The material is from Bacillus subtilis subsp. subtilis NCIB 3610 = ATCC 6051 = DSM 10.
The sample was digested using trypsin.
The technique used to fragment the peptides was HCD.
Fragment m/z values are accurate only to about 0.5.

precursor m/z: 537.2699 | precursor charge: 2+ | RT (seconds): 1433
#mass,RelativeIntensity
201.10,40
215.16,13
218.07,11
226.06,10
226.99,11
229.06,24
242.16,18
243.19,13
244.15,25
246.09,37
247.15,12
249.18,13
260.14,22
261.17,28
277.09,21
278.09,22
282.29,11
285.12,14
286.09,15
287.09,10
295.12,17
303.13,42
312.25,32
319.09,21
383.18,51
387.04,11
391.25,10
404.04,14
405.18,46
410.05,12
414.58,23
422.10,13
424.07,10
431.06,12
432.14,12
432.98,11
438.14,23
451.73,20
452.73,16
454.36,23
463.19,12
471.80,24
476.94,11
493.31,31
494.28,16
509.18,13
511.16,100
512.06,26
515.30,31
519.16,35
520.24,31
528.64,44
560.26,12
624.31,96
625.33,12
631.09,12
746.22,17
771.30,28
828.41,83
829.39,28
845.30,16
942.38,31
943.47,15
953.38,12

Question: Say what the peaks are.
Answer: y2 +HR = 312.25; y3 +A = 383.18; y4 +Q = 511.16; y5 +I = 624.31; y6 +F = 771.30; y7 +G = 828.41; y8 +N = 942.38; y8(2+) = 471.80; b2 +MN = 246.09; b3 +G = 303.13; y2-NH3 = 295.12; b2-NH3 = 229.06; b3-H2O = 285.12; b3-NH3 = 286.09; b4-H2O = 432.14; a2 = 218.07; p-H2O(2+) = 528.64; y4 iso1 = 512.06; y5 iso1 = 625.33; y7 iso1 = 829.39; y8 iso1 = 943.47

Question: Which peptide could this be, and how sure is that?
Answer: MNGFIQAHR - 99%